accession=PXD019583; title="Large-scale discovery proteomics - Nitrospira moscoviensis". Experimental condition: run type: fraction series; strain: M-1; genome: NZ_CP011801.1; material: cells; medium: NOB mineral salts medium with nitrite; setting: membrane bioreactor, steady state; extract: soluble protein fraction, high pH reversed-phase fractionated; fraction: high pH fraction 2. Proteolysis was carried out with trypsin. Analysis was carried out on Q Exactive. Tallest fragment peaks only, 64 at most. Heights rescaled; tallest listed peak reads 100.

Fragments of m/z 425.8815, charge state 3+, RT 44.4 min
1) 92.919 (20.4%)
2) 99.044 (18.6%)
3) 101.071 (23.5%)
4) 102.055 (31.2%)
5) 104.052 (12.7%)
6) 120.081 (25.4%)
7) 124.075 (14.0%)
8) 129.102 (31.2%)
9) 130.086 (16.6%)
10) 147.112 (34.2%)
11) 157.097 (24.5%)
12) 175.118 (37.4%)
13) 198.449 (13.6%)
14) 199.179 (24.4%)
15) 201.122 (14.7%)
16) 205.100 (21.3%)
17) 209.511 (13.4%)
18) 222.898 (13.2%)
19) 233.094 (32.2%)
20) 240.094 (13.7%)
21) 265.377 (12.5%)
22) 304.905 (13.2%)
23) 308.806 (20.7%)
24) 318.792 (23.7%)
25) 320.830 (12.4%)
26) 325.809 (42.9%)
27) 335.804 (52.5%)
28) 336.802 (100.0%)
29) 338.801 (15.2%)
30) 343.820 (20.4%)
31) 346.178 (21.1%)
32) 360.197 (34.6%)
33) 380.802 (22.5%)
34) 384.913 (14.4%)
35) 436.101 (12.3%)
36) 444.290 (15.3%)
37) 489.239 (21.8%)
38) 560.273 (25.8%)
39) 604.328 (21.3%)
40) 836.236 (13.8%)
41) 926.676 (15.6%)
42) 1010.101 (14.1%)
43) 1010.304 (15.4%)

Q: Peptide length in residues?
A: Residues: 11.

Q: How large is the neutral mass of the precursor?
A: M = (m/z − 1.00728) × 3 = 1274.623 Da.

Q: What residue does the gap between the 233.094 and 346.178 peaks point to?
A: Peak-to-peak difference 113.084; matches leucine or isoleucine (L/I), residue mass 113.084.

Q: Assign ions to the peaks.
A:
- 175.118: y1 +R
- 360.197: y3 +NA
- 489.239: y4 +E
- 560.273: y5 +A
- 233.094: b2 +TM
- 346.178: b3 +L
- 205.100: a2
- 101.071: imm. Q
- 102.055: imm. E
- 104.052: imm. M

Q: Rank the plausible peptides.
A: TMLIEQAENAR (99%)

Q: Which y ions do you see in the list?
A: y1, y3, y4 and y5.

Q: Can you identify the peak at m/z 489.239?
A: m/z 489.239 is assigned as y4, that is, the last 4 residues (ENAR), charge 1+.